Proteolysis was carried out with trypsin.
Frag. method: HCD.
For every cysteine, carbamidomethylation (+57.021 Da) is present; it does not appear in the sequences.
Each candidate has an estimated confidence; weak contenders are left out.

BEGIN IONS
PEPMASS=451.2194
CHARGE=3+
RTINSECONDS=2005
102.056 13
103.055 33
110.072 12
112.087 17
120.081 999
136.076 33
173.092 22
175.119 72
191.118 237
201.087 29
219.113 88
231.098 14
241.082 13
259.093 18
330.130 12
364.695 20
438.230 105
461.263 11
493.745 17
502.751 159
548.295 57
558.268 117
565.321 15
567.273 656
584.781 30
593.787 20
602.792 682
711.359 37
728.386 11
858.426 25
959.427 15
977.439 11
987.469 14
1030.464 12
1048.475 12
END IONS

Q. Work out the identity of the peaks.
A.
mz,ion
175.12,y1
565.32,y4
728.39,y5
364.70,y5++
438.23,y6++
502.75,y7++
567.27,y8++
602.79,y9++
219.11,b2
461.26,y3-NH3
548.30,y4-NH3
711.36,y5-NH3
858.43,y6-NH3
987.47,y7-NH3
493.75,y7-H2O++
558.27,y8-H2O++
593.79,y9-H2O++
191.12,a2
173.09,internal AE-CO
201.09,internal AE
231.10,internal EE-CO
241.08,internal EE-H2O
259.09,internal EE
330.13,internal AEE
102.06,immonium E
112.09,immonium R-NH3
120.08,immonium F
136.08,immonium Y

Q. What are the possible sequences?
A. FAEEFYSFRR
Confidence: near certain, 99%
Not ruled out: none

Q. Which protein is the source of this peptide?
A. Cell division cycle-associated 7-like protein (CDCA7L, Q96GN5), residues 293 to 302.

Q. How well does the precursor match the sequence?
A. The error is +0.5 ppm, given a calculated m/z of 451.2192.

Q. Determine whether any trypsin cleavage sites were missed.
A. 1: after R9.